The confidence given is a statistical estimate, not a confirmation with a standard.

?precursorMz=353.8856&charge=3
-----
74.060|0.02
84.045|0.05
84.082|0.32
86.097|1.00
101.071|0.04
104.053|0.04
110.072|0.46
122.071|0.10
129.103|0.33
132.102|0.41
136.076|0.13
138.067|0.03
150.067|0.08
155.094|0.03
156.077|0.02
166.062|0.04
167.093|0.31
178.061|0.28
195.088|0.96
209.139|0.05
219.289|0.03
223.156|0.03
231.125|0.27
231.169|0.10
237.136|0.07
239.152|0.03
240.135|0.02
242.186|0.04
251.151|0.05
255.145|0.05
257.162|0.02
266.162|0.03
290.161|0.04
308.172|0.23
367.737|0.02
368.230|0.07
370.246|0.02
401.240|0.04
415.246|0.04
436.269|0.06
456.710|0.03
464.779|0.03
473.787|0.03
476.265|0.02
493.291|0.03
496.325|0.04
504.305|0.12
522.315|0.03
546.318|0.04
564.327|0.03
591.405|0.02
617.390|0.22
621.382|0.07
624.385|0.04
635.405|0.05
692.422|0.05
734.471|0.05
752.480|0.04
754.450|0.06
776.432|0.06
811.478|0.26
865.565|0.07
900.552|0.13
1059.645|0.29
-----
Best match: GHLKQKHVL, 99%
Modifications: none; Elemental formula: C48H82N16O11; Theoretical neutral mass: 1058.6349 Da; Error: +0.1 ppm; Explained intensity: 69%; Bond coverage: 7 of 8; Protein match: Large ribosomal subunit protein bL32m (MRPL32, Q9BYC8); Residues: 114-122; Residues the ladder does not order: G1-H2
Fragment ions: 132.10 y1 +L, 231.17 y2 +V, 368.23 y3 +H, 496.33 y4 +K, 624.39 y5 +Q, 752.48 y6 +K, 865.57 y7 +L, 195.09 b2 +GH, 308.17 b3 +L, 436.27 b4 +K, 564.33 b5 +Q, 692.42 b6 +K, 415.25 b7 2+ +H, 464.78 b8 2+ +V, 290.16 b3-H2O, 546.32 b5-H2O, 811.48 b7-H2O, 167.09 a2, 1059.65 p, 209.14 internal HV-CO, 223.16 internal HL-CO, 237.14 internal HV, 242.19 internal LK, 251.15 internal HL, 257.16 internal KQ, 266.16 internal KH, 370.25 internal LKQ, 493.29 internal QKHV, 522.32 internal KQKH, 84.05 Q-NH3 immonium, 84.08 K-NH3 immonium, 86.10 L/I immonium, 101.07 Q immonium, 110.07 H immonium

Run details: The biological material was derived from Homo sapiens. Proteolytic digestion was not part of the sample preparation. The spectra were recorded on orbitrap.